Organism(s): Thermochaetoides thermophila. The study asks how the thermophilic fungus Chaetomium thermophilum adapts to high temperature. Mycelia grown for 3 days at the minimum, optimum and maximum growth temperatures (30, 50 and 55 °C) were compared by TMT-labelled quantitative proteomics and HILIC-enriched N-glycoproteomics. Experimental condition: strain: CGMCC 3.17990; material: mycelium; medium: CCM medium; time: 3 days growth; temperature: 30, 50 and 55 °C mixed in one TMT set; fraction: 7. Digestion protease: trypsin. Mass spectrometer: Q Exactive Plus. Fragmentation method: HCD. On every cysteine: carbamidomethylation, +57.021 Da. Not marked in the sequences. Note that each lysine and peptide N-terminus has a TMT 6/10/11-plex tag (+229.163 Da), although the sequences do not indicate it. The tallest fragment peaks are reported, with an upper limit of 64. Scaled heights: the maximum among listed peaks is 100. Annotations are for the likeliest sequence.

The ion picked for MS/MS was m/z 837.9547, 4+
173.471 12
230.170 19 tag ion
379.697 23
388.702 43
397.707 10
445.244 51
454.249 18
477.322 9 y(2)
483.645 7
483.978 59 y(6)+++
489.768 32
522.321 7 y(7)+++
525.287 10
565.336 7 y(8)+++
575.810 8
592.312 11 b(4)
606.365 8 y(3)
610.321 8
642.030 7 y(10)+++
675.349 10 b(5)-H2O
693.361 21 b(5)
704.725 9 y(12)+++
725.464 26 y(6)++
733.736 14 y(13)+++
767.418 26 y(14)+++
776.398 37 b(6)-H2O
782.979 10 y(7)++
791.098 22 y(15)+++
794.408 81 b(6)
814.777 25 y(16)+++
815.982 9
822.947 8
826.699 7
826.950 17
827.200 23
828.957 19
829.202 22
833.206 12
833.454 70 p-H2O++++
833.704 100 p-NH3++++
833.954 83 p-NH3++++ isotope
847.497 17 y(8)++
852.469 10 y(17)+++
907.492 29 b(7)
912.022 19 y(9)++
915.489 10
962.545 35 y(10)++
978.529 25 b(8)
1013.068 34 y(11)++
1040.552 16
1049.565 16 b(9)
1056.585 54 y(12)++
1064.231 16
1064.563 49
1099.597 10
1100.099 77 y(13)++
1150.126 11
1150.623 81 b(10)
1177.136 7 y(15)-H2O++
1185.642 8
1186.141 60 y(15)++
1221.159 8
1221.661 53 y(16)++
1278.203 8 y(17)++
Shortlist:
#1 SSSTTTIAATSSTTEEDKKEETK: near certain
Chemical formula: C129[13C]16H246N30[15N]4O54
Bond coverage: 16 of 22
From protein: Protein phosphatase 2C homolog 2 (CTHT_0050940, G0SD91)
Location: 396-418
Species: Chaetomium thermophilum
Observed mass: 3347.790 Da
Order not shown by the fragments: S1-T4, K18-E20, T22-K23